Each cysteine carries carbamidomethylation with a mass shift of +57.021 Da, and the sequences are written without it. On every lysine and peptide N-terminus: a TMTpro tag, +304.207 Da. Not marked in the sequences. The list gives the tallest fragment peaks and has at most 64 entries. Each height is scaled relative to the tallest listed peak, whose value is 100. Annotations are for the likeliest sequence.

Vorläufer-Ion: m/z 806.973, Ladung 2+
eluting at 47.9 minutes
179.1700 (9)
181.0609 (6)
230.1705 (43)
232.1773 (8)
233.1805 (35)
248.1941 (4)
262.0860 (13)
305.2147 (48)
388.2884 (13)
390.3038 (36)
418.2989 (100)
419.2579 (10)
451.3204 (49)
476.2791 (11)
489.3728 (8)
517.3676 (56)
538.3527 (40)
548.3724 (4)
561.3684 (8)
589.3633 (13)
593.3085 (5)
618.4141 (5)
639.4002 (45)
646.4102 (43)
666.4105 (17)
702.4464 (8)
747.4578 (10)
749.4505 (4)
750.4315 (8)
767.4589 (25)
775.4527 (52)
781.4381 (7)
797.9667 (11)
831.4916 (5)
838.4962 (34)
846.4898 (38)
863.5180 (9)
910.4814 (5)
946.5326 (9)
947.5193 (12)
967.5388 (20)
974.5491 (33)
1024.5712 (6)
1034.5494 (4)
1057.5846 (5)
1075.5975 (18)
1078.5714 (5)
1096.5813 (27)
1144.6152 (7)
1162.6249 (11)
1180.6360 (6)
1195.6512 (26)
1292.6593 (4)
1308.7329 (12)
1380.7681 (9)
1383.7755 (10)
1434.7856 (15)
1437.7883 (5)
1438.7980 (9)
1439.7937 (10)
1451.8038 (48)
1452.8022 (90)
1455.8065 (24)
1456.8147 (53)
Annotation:
- y1+ +K, 451.32
- y2+ +S, 538.35
- y3+ +T, 639.40
- y4+ +Q, 767.46
- y5+ +A, 838.50
- y6+ +E, 967.54
- y7+ +E, 1096.58
- y8+ +V, 1195.65
- b1+ +L, 418.30
- b2+ +V, 517.37
- b3+ +E, 646.41
- b4+ +E, 775.45
- b5+ +A, 846.49
- b6+ +Q, 974.55
- b7+ +T, 1075.60
- b8+ +S, 1162.62
- y4-H2O+, 749.45
- y4-NH3+, 750.43
- y7-H2O+, 1078.57
- b7-H2O+, 1057.58
- b8-H2O+, 1144.62
- a1+, 390.30
- a2+, 489.37
- a3+, 618.41
- a4+, 747.46
- precursor-H2O++, 797.97
- tag ion, 305.21
Proposed peptide: LVEEAQTSK
Confidence: almost certain
Competing matches: nothing close
PTMs: only the fixed ones
Formula: C58[13C]14H123N13[15N]4O23
Bond coverage: 8 of 8
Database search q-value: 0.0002
Protein: Copper-transporting ATPase 1 (ATP7A, Q04656)
Protein positions: 919-927
Order not shown by the fragments: none
Probable second peptide in the scan: NGILEDSQK [z=2] - b2+ 476.28, b3+ 589.36, y3+ 666.41, b4+ 702.45, y4+ 781.44, b5+ 831.49, y5+ 910.48

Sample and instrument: Recorded for this sample: organism: Homo sapiens; influenza A virus; strain: A549; material: cells; fraction: F13. enzyme=trypsin. Frag. method: HCD.